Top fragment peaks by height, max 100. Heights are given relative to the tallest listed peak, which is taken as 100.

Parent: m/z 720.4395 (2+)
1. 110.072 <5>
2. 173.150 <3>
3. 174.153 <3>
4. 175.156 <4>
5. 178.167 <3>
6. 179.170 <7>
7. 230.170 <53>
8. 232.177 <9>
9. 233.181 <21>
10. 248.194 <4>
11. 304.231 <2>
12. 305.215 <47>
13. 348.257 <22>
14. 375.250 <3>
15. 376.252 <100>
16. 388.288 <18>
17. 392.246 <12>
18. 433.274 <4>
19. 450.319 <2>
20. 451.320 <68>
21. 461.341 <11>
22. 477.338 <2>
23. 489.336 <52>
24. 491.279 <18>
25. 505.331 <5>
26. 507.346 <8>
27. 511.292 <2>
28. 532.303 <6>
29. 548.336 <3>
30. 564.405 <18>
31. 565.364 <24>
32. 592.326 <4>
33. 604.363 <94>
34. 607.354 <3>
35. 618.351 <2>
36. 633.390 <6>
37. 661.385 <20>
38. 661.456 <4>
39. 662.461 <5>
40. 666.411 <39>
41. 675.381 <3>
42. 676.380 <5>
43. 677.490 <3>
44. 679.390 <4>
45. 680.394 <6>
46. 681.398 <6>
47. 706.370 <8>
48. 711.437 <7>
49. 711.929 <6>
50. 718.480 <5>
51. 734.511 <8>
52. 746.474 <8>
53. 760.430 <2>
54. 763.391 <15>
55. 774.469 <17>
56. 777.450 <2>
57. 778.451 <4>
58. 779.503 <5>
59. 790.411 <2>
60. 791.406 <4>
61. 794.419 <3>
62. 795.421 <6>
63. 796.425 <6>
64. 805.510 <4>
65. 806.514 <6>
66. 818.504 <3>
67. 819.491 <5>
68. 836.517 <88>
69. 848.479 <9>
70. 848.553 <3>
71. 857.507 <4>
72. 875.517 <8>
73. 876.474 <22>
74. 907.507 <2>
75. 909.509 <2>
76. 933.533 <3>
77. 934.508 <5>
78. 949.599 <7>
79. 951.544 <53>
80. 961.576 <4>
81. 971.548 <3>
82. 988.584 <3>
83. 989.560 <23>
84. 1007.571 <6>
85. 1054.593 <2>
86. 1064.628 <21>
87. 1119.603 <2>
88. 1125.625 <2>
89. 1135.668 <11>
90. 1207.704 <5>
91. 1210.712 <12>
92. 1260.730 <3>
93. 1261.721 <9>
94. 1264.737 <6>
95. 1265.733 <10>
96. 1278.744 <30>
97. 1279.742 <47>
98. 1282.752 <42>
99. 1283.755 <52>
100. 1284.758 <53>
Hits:
  [+304.2071]-AIDGITNK[+304.2071] (0.50)
  [+304.2071]-ALDGITNK[+304.2071] (0.45)
Mass alone cannot separate the I and L versions.
Fragment annotation for the first candidate:
* 451.32 = y1 +K[+304.2071]
* 565.36 = y2 +N
* 666.41 = y3 +T
* 836.52 = y5 +GI
* 951.54 = y6 +D
* 1064.63 = y7 +I
* 376.25 = b1 +[+304.2071]-A
* 489.34 = b2 +I
* 604.36 = b3 +D
* 661.39 = b4 +G
* 774.47 = b5 +I
* 875.52 = b6 +T
* 989.56 = b7 +N
* 548.34 = y2-17
* 818.50 = y5-18
* 819.49 = y5-17
* 933.53 = y6-18
* 857.51 = b6-18
* 971.55 = b7-18
* 348.26 = a1
* 461.34 = a2
* 746.47 = a5
* 711.44 = precursor-18^2
* 711.93 = precursor-17^2
* 305.22 = cleaved tag
Further peaks fit a co-eluting peptide: [+304.2071]-SIQSGPLK[+304.2071], 2+, precursor 719.45. Ions: b2 505.33, y2 564.41, b3 633.39, y3 661.46, y4 718.48, y5 805.51

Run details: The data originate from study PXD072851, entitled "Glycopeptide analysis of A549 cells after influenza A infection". Sample details: organism: Homo sapiens; influenza A virus; strain: A549; material: cells; fraction: F13. Cleavage enzyme: trypsin. Acquired with HCD fragmentation.